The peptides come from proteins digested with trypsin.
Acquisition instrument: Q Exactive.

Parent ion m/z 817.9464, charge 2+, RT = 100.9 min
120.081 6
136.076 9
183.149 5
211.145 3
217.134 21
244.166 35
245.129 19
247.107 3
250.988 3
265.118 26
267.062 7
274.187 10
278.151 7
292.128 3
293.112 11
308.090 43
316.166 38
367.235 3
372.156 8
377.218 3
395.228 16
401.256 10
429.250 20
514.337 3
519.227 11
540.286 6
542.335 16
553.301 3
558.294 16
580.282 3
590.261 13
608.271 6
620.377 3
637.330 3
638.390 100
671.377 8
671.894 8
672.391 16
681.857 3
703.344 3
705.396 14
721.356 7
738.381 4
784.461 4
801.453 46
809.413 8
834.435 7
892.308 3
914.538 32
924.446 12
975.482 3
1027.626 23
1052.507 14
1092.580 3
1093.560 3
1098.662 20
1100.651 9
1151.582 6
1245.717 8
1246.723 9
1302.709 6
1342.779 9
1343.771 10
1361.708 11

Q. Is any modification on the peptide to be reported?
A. No, there is none to report.

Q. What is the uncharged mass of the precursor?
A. 1633.878 Da; that is (m/z − 1.00728) times 2.

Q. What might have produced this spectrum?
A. {"EYPFALLYPPTVPK": "almost certain, 99%"}

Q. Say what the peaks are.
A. 244.17 (y2 +PK); 638.39 (y6); 801.45 (y7 +Y); 914.54 (y8 +L); 1027.63 (y9 +L); 1098.66 (y10 +A); 1245.72 (y11 +F); 1342.78 (y12 +P); 671.89 (y12^2); 293.11 (b2 +EY); 608.27 (b5 +PFA); 721.36 (b6 +L); 834.44 (b7 +L); 620.38 (y6-H2O); 372.16 (b3-H2O); 519.23 (b4-H2O); 590.26 (b5-H2O); 703.34 (b6-H2O); 265.12 (a2); 217.13 (PF-CO internal); 245.13 (PF internal); 316.17 (PFA internal); 395.23 (PPTV internal); 429.25 (PFAL internal); 542.34 (PFALL internal); 705.40 (PFALLY internal); 120.08 (Imm-F); 136.08 (Imm-Y); 1246.72 (y11 isotope); 1343.77 (y12 isotope)
Further peaks fit a co-eluting peptide: AGLSSVDVTYVPLVQDATFTDVR, charge 3, m/z 818.42; its peaks: 274.19 (y2); 637.33 (y5); 738.38 (y6); 809.41 (y7); 924.45 (y8); 1052.51 (y9); 1361.71 (y12)